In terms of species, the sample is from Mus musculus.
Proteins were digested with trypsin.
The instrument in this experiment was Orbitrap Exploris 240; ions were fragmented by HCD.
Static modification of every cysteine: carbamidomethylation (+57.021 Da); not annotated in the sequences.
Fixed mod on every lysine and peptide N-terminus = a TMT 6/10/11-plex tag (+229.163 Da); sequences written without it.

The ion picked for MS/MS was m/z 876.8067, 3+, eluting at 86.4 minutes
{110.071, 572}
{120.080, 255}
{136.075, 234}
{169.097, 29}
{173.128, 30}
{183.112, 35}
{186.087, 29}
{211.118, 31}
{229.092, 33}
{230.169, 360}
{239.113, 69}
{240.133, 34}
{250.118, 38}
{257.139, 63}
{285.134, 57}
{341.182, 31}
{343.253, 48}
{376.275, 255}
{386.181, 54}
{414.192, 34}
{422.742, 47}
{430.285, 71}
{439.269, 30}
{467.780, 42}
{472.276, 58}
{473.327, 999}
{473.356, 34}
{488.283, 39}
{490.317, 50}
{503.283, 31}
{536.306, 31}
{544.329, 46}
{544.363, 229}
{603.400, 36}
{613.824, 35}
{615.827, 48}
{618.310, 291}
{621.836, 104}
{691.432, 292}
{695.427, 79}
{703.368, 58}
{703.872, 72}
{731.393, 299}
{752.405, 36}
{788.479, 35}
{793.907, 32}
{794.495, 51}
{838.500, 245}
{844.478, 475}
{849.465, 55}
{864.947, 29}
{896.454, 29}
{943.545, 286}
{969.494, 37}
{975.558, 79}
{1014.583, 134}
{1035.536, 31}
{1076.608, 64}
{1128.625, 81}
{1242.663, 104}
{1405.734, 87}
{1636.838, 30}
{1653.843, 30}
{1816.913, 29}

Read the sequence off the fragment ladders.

The precursor's neutral mass is 2627.398 Da, given m/z 876.8067 and charge 3+.

y ions: C-terminus first, starting mass water plus a proton (19.018):
y1 376.275: +357.257 = K(+229.16)
y2 473.327: +97.052 = P
y3 544.363: +71.036 = A
y4 691.432: +147.069 = F
y5 838.500: +147.068 = F
y6 975.558: +137.058 = H
y7 1076.608: +101.050 = T
From the end of the y ladder to the whole peptide (MH+): 1551.80 = a stretch that the mass alone does not identify

The b ions, taken from the N-terminus, build up from a proton (1.007):
b1 343.253: +342.246 = L/I with the terminal +229.16
b2 503.283: +160.030 = C(+57.02)
b3 618.310: +115.027 = D
b4 731.393: +113.083 = L/I
b5 844.478: +113.085 = L/I
b6 943.545: +99.067 = V
b7 1014.583: +71.038 = A
b8 1128.625: +114.042 = N
b9 1242.663: +114.038 = N
b10 1405.734: +163.071 = Y
b12 1653.843: +248.109 = a mass that would fit F + T

Joining the ladders at b 1405.734 and y 1076.608: 147.07 = F

Match: LCDLLVANNYFTHFFAPK, calculated mass 2627.398 Da. Telling L from I takes more than these masses.

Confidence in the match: 0.99
Ions assigned: imm(H) = 110.071, imm(F) = 120.080, imm(Y) = 136.075, internal AP = 169.097, internal AN = 186.087, internal TH-CO = 211.118, internal NN = 229.092, tag ion = 230.169, internal TH = 239.113, internal HF-CO = 257.139, internal HF = 285.134, b1 = 343.253, y1 = 376.275, internal FTH = 386.181, y2 = 473.327, y6++ = 488.283, b2 = 503.283, y3 = 544.363, b3 = 618.310, y4 = 691.432, b4 = 731.393, y5 = 838.500, b5 = 844.478, b6 = 943.545, b14++ = 969.494, y6 = 975.558, b7 = 1014.583, y7 = 1076.608, b8 = 1128.625, b9 = 1242.663, b10 = 1405.734, b12 = 1653.843